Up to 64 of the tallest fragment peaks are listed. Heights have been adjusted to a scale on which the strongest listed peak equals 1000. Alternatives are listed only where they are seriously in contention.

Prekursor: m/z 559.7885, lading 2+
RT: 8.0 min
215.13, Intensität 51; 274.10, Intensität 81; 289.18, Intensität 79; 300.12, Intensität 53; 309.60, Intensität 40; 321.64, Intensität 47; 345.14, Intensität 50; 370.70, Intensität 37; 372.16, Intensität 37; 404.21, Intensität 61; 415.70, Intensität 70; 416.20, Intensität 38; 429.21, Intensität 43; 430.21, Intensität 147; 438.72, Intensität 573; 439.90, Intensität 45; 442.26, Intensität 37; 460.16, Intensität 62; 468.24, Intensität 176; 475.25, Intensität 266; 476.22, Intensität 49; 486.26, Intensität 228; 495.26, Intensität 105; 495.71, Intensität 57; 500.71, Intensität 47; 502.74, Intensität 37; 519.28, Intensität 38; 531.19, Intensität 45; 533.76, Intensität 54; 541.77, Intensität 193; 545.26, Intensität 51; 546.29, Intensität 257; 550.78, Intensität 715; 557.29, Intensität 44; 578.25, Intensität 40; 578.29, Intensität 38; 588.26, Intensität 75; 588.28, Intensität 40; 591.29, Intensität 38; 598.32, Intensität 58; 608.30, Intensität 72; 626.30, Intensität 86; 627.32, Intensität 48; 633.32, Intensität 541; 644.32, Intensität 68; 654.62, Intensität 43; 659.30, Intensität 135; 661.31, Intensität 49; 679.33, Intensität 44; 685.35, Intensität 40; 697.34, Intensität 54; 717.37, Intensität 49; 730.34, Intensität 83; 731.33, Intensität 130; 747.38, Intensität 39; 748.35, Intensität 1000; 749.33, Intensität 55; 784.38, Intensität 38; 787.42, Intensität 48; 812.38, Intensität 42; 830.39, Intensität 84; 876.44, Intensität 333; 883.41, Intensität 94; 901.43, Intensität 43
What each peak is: 289.18 is y3, 345.14 is internal DSAA, 404.21 is y4, 415.70 is b8++, 430.21 is y9-NH3++, 438.72 is y9++, 468.24 is b4-H2O, 475.25 is y5, 486.26 is b4, 495.26 is y10++, 546.29 is y6, 550.78 is p-H2O++, 633.32 is y7, 644.32 is b6, 730.34 is y8-H2O, 748.35 is y8, 812.38 is b8-H2O, 830.39 is b8, 876.44 is y9, 883.41 is b9-H2O, 901.43 is b9
Peptide matches:
  ELKDSAADAAK, 99%
Modified residues: none
Formula: C46H79N13O19
Calculated monoisotopic mass: 1117.5615 Da
Mass error: +0.8 ppm
Matched intensity: 68%
Bond coverage: 9 of 10
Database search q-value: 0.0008
Measured neutral mass: 1117.562 Da

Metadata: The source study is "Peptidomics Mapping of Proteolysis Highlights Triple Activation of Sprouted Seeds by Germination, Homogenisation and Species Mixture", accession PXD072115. Spectra were acquired on timsTOF Pro.